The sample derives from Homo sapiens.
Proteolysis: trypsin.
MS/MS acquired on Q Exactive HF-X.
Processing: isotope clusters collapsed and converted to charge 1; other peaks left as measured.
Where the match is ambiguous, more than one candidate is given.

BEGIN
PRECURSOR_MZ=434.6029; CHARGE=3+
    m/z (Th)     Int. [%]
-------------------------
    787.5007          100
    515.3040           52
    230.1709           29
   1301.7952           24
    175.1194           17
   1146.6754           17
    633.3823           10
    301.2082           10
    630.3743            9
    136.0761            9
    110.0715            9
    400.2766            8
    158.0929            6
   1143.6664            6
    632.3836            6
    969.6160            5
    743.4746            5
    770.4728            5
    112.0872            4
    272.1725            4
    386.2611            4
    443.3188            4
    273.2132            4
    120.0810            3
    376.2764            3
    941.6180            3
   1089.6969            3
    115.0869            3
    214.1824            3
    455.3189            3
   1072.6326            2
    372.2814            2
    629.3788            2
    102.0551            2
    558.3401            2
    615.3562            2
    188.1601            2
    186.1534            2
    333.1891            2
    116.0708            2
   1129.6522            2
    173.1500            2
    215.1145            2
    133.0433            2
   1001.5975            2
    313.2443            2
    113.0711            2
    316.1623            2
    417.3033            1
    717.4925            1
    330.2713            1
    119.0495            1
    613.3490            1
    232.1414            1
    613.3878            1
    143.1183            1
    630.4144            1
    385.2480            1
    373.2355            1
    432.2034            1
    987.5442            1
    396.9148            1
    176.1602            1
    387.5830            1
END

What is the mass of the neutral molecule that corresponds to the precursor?
From (m/z − 1.00728) × 3 we get 1300.787 Da.

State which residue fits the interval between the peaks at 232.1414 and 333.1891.
It works out to 101.0477, which fits threonine (T) (residue mass 101.0477).

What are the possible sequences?
(+229.16)-AVDPK(+229.16)TGR
Reliability: 0.99
Also possible: none

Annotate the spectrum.
ion	m/z
y1	175.12
y2	232.14
y3	333.19
y5	787.50
y7	1001.60
b1	301.21
b2	400.28
b3	515.30
b5	969.62
y1-NH3	158.09
y2-NH3	215.11
y3-NH3	316.16
y5-NH3	770.47
y5-H2O 2+	385.25
a1	273.21
a2	372.28
a5	941.62
parent	1301.80
int PK(+229.16)	455.32
int PK(+229.16)TG	613.39
imm R-NH3	112.09
cleaved tag	230.17

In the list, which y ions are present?
y1, y2, y3, y5 and y7.

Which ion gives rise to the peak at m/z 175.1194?
The m/z 175.1194 peak is y1, meaning the last residue (R), charge 1+.